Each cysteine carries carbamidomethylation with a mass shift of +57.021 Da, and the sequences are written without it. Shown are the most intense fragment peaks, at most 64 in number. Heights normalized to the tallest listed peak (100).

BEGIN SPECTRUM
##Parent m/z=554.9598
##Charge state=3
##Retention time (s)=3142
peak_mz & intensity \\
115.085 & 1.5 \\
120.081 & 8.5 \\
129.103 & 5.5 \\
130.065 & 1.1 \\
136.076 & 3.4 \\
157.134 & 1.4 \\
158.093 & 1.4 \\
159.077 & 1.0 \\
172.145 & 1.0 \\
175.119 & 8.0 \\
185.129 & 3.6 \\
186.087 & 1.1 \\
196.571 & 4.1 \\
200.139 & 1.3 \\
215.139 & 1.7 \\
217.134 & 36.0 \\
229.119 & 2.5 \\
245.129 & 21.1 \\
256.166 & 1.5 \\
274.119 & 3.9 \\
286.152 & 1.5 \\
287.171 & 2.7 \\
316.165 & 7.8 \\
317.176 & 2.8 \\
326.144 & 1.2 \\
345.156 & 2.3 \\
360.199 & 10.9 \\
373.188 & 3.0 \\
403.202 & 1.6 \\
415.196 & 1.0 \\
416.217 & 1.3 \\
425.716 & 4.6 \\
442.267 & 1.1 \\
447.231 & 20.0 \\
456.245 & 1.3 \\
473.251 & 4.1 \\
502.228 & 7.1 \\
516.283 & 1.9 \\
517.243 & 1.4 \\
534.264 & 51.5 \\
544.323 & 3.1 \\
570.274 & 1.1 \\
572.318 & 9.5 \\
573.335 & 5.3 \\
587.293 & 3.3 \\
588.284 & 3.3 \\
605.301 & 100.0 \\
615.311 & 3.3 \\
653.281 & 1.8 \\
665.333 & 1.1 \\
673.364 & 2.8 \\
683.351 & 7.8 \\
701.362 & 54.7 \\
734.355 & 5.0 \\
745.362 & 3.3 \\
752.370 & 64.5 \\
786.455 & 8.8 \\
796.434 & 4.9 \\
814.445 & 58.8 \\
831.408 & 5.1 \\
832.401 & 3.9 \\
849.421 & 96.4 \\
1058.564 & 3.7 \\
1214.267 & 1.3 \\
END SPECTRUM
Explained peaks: 175.119: y1 +R, 360.199: y3 +GQ, 447.231: y4 +S, 534.264: y5 +S, 605.301: y6 +A, 752.370: y7 +F, 849.421: y8 +P, 200.139: b2 +KA, 287.171: b3 +S, 473.251: b4 +W, 572.318: b5 +V, 701.362: b6 +E, 814.445: b7 +I, 1058.564: b9 +PF, 158.093: y1-NH3, 286.152: y2-NH3, 587.293: y6-H2O, 734.355: y7-H2O, 831.408: y8-H2O, 832.401: y8-NH3, 683.351: b6-H2O, 796.434: b7-H2O, 172.145: a2, 544.323: a5, 673.364: a6, 786.455: a7, 159.077: internal AS, 186.087: internal GQ, 217.134: internal PF-CO, 229.119: internal VE, 245.129: internal PF, 274.119: internal SW, 316.165: internal PFA, 345.156: internal ASW, 373.188: internal SWV, 415.196: internal WVE, 502.228: internal SWVE, 120.081: immonium F
Ranking:
1. KASWVEIPFASSGQR (prob. 99%)
Modified residues: none | Error: +3.0 ppm | From protein: Alpha-galactosidase (SMACR_05810, A0A8S8ZLT1) | Residues: 54-68 | Taxon: Sordaria macrospora | Precursor neutral mass: 1661.858 Da | Stretches of unproven order: K1-A2, G13-Q14

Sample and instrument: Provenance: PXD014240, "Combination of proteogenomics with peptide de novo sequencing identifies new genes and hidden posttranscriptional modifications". Species of origin: Sordaria macrospora. Sample conditions: strain: R19027 (wild type); genotype: wild type; genome: PRJNA391581; material: mycelium; time: 7 days; medium: BMM liquid medium; method: trypsin digestion, pH 8. Proteins were subjected to digestion with trypsin.